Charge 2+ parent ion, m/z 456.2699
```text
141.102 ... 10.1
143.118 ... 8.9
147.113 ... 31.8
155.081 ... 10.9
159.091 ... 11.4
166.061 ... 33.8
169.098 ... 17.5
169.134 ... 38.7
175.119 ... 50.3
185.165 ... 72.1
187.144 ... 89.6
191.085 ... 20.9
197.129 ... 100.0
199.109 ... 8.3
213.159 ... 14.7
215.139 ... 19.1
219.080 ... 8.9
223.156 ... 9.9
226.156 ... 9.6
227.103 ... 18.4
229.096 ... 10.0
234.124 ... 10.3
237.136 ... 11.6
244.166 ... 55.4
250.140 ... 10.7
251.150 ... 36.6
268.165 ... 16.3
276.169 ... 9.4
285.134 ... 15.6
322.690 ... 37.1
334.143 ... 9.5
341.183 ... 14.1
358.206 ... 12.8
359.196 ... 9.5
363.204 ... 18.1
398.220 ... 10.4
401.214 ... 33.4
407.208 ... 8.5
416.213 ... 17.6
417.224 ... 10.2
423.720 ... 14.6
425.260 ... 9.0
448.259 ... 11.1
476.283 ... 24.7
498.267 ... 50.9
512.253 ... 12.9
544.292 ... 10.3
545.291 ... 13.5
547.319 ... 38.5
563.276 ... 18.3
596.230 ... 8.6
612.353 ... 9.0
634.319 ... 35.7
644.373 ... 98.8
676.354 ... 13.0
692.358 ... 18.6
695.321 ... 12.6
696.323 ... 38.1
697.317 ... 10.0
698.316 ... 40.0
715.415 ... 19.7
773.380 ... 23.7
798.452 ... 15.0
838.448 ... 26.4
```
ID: IGPPSTAIR, probability 0.95
Modified residues: none; Formula: C40H70N12O12; Theoretical neutral mass: 910.5236 Da; Mass error: +1.8 ppm; Intensity explained: 17%; Bonds covered: 4 of 8; Protein: Methylcrotonoyl-CoA carboxylase subunit alpha, mitochondrial (Mccc1, Q5I0C3); Position in protein: 146-154; Taxon: Rattus norvegicus; Residues the ladder does not order: G2-P3, S5-I8
Fragment matches:
ion	m/z
y6	644.373
y1	175.119
y5	547.319
y6++	322.690
b3	268.165
y8	798.452
a2	143.118

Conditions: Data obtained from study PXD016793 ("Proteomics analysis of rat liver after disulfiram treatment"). The biological source of the sample is Rattus norvegicus. Conditions of this sample: strain: Sprague-Dawley; material: liver; treatment: disulfiram; dose: 100 mg/kg body weight; medium: standard diet; time: 12 weeks. The peptides result from digestion with trypsin. The instrument in this experiment was Q Exactive; ions were fragmented by HCD.